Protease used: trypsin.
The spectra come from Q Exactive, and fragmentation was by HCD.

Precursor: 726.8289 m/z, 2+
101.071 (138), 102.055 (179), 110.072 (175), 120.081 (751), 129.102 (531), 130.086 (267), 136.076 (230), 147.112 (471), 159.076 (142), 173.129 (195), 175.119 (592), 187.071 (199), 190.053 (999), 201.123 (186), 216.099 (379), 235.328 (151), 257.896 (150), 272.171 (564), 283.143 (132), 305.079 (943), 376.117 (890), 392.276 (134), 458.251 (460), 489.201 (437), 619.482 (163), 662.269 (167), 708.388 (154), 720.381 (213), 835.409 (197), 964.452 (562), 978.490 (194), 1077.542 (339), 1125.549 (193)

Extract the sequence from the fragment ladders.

The precursor at m/z 726.8289 with charge 2+ has a neutral mass of 1451.643 Da.

For the y series, read from the C-terminus and start from water plus a proton (19.018):
y1 175.119: +156.101 = R
y2 272.171: +97.052 = P
y3 458.251: +186.080 = W
y5 720.381: +262.130 = a gap (could be V + Y, in either order)
y6 835.409: +115.028 = D
y7 964.452: +129.043 = E
y8 1077.542: +113.090 = L/I
The last y ion falls 375.11 short of MH+, which corresponds to a gap that this step does not resolve

Series: b; read from: N-terminus; start: a proton (1.007):
b1 190.053: +189.046 = M(+15.99) with the terminal +42.01
b2 305.079: +115.026 = D
b3 376.117: +71.038 = A
b4 489.201: +113.084 = L/I

Together the steps give [Acetyl]-M[Oxidation]DALED{262.130}WPR, with each open stretch written as its mass. I and L are not distinguished.

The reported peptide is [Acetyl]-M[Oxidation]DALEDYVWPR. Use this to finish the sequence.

- YV: calculated 262.132, observed 262.130
Calculated mass 1451.639 Da; observed 1451.643 Da.

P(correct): 99%
Peak identities:
  175.119 y1
  272.171 y2
  458.251 y3
  720.381 y5
  835.409 y6
  964.452 y7
  1077.542 y8
  190.053 b1
  305.079 b2
  376.117 b3
  489.201 b4
  159.076 int(DA-CO)
  187.071 int(DA)
  102.055 immonium E
  136.076 immonium Y